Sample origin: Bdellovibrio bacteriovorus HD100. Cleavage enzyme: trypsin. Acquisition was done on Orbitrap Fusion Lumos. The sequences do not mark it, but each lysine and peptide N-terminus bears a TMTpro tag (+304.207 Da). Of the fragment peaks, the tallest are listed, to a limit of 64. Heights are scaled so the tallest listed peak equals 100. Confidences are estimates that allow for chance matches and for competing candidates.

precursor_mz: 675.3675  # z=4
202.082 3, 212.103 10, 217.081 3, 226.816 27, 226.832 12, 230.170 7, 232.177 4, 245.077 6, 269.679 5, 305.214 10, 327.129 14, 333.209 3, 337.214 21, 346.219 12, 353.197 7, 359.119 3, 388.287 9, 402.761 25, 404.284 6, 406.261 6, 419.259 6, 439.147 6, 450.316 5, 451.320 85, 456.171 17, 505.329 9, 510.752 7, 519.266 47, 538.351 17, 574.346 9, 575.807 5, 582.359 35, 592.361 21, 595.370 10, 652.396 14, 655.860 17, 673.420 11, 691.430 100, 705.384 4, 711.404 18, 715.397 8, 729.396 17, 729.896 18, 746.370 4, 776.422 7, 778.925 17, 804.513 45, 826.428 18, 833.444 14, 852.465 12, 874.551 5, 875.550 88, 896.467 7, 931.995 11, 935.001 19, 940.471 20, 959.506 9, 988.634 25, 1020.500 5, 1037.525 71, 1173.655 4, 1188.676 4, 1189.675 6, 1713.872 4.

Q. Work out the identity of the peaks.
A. [(451.320, "y1 +K"), (538.351, "y2 +S"), (269.679, "y2++"), (595.370, "y3 +G"), (652.396, "y4 +G"), (896.467, "y6 +DE"), (419.259, "b1 +N"), (705.384, "b4 +TQG"), (776.422, "b5 +A"), (833.444, "b6 +G"), (1173.655, "b10"), (655.860, "b11++ +H"), (729.396, "b12++ +F"), (778.925, "b13++ +V"), (852.465, "b14++ +F"), (959.506, "b16++ +VD"), (202.082, "internal GGS"), (359.119, "internal DEGG"), (305.214, "tag ion"), (729.896, "b12++ 13C")]

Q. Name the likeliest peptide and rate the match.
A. NTQGAGIGLGHFVFVDEGGSK - 0.99
Probable co-eluting peptide: TVSVLALPNDEMK (3+), giving b2 505.329, y2 582.359, b3 592.361, b4 691.430, y3 711.404, b5 804.513, y4 826.428, b6 875.550, y5 940.471, b7 988.634, y6 1037.525